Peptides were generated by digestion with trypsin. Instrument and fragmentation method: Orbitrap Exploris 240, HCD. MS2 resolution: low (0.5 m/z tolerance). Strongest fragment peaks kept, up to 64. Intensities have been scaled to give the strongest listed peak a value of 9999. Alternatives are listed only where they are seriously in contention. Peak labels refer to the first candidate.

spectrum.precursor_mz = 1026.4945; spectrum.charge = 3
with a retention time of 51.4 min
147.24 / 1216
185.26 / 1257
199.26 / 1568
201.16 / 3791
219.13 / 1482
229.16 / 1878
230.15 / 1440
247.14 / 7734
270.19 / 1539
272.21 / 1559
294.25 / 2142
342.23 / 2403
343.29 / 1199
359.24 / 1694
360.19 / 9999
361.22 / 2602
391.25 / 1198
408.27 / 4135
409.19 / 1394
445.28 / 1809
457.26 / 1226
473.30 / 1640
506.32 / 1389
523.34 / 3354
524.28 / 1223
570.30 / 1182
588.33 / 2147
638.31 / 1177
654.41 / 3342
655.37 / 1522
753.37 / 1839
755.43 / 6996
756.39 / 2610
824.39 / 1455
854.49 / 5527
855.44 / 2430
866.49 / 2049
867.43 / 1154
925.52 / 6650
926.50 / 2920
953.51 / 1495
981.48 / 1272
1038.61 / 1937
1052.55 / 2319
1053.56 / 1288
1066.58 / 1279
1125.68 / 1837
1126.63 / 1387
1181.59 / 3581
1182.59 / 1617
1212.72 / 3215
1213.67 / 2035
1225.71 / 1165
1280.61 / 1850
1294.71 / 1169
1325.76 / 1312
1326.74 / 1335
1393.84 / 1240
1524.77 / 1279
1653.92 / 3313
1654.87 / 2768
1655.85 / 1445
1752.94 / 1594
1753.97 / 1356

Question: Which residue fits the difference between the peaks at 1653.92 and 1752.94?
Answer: Spacing 99.02 -> valine (V), residue mass 99.07.

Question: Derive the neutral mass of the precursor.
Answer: Take the m/z, subtract 1.00728, multiply what remains by 3, and you get 3076.462 Da.

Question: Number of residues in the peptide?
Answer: Number of residues: 27.

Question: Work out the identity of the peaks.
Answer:
147.24  y1
294.25  y2
408.27  y3
523.34  y4
654.41  y5
755.43  y6
854.49  y7
925.52  y8
1038.61  y9
1125.68  y10
1325.76  y12
247.14  b2
360.19  b3
473.30  b4
588.33  b5
1225.71  b10
1524.77  b13
1653.92  b14
1752.94  b15
391.25  y3-NH3
506.32  y4-NH3
229.16  b2-H2O
342.23  b3-H2O
570.30  b5-H2O
1326.74  b24-H2O 2+
219.13  a2
445.28  a4
1212.72  y11 or b22 2+
361.22  b3 13C
409.19  y3 13C
524.28  y4 13C
655.37  y5 13C
756.39  y6 13C
855.44  y7 13C
926.50  y8 13C
1126.63  y10 13C
1654.87  b14 13C
1753.97  b15 13C

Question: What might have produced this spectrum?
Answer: MDLIDLEEEHIDAEVLSSLAVTMDNFK (prob. 0.99)

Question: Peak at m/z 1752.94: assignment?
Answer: m/z 1752.94 represents b15, namely the first 15 residues (MDLIDLEEEHIDAEV), charge 1+.

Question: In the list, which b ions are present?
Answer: b2, b3, b4, b5, b10, b13, b14 and b15.

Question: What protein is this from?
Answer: vesicle-fusing ATPase (409377, A0A7M7GVC8), residues 424 to 450.